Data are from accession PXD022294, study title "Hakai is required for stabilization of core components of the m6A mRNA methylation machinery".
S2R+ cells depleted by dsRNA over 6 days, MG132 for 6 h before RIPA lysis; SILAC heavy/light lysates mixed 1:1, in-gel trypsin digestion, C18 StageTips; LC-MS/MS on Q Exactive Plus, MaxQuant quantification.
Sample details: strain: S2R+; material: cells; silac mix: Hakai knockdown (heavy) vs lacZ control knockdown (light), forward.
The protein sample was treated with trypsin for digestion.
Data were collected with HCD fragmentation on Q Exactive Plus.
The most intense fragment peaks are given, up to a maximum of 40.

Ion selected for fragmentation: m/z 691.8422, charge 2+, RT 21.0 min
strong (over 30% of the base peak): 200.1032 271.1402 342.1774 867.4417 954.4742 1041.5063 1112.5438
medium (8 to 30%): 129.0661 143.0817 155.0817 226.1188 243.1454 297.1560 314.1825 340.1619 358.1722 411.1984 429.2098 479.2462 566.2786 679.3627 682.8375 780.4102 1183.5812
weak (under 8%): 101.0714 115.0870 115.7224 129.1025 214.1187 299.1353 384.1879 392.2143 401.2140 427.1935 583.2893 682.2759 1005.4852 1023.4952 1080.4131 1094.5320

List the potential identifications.
1. GAAAASSSTISSSSAK (confident)

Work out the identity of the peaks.
mz,ion
392.2143,y4
479.2462,y5
566.2786,y6
679.3627,y7
780.4102,y8
867.4417,y9
954.4742,y10
1041.5063,y11
1112.5438,y12
1183.5812,y13
129.0661,b2
200.1032,b3
271.1402,b4
342.1774,b5
429.2098,b6
129.1025,y1-H2O
1023.4952,y11-H2O
1094.5320,y12-H2O
583.2893,y13-H2O 2+
411.1984,b6-H2O
101.0714,a2
243.1454,a4
314.1825,a5
401.2140,a6
682.8375,precursor-H2O 2+
115.0870,int AA-CO
143.0817,int AA
214.1187,int AAA

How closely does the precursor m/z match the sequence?
Theory gives m/z 691.8415; the error is then +1.0 ppm.